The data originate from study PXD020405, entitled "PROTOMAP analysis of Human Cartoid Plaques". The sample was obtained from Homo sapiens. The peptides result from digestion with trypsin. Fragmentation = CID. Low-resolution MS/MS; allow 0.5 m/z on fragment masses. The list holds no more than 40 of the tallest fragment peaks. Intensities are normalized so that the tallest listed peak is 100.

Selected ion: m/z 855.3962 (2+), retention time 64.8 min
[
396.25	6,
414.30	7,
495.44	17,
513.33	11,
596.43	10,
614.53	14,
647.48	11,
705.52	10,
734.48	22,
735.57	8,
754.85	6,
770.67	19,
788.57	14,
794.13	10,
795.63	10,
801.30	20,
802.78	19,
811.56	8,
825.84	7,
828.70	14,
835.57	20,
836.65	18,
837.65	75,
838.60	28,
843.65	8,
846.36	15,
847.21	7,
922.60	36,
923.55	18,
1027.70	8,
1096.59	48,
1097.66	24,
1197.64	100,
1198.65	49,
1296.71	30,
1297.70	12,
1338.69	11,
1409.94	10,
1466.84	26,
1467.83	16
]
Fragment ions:
m/z 647.48: y5+
m/z 734.48: y6+ +S
m/z 835.57: y7+ +T
m/z 922.60: y8+ +S
m/z 1096.59: y9+ +C[Propionamide]
m/z 1197.64: y10+ +T
m/z 1296.71: y11+ +V
m/z 1409.94: y12+ +L
m/z 705.52: y12++
m/z 754.85: y13++ +V
m/z 414.30: b5+
m/z 513.33: b6+ +V
m/z 614.53: b7+ +T
m/z 788.57: b8+ +C[Propionamide]
m/z 1338.69: b13+
m/z 1466.84: b14+ +Q
m/z 396.25: b5-H2O+
m/z 495.44: b6-H2O+
m/z 596.43: b7-H2O+
m/z 846.36: precursor-H2O++
m/z 735.57: y6+ 13C
m/z 923.55: y8+ 13C
m/z 1097.66: y9+ 13C
m/z 1198.65: y10+ 13C
m/z 1297.70: y11+ 13C
m/z 1467.83: b14+ 13C
Rank 1: GGSVLVTC[Propionamide]STSC[Carbamidomethyl]DQPK [90%]
PTMs: propionamide on C8 and carbamidomethylation on C12 | Error: +1.1 ppm | Cleavages seen: 11 of 15 | Taxon: Homo sapiens | Residues the ladder does not order: G1-S3, C12-D13, P15-K16